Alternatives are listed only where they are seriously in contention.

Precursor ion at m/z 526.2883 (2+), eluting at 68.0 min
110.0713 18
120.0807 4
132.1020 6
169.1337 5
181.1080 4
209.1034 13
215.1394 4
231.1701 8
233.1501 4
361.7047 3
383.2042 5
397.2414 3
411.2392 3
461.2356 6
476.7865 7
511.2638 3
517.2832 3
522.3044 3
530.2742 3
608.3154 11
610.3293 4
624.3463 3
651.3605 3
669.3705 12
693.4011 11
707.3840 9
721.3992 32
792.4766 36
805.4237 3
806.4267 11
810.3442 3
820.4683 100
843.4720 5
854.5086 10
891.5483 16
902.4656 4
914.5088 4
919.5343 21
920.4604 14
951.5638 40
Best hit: HATLVFHNL
ID confidence: 0.99
Other contenders: none
Modified residues: none | Monoisotopic mass: 1050.5611 Da | Precursor error: +0.9 ppm | Matched intensity: 22% | Bond coverage: 6 of 8 | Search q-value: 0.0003 | Protein match: Signal transducer and activator of transcription 3 (STAT3, P40763) | Location: 52-60 | Order taken from the database: T3-V5
Peak identities: 132.1020: y1; 383.2042: y3; 530.2742: y4; 843.4720: y7; 914.5088: y8; 209.1034: b2; 522.3044: b5; 669.3705: b6; 806.4267: b7; 651.3605: b6-H2O; 902.4656: b8-H2O; 181.1080: a2; 517.2832: precursor-H2O++; 110.0713: Imm-H; 120.0807: Imm-F
Probably mixed in: VPQREPLVL/2 at m/z 525.82, with 231.1701: y2; 610.3293: b5; 707.3840: b6; 820.4683: b7; 854.5086: y7; 919.5343: b8; 951.5638: y8

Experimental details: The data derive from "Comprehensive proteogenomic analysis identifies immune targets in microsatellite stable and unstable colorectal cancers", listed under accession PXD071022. Sample from Homo sapiens. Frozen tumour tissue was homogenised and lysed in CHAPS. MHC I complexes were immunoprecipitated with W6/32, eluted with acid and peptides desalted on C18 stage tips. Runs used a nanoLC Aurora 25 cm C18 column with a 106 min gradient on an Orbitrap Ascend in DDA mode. Conditions of this sample: material: primary tumor tissue (rectum); clinical group: rectum adenocarcinoma; extract: HLA class I peptides (W6/32 immunoprecipitation). Sample preparation did not include digestion with a protease. Measurements were performed with Orbitrap Ascend as the instrument.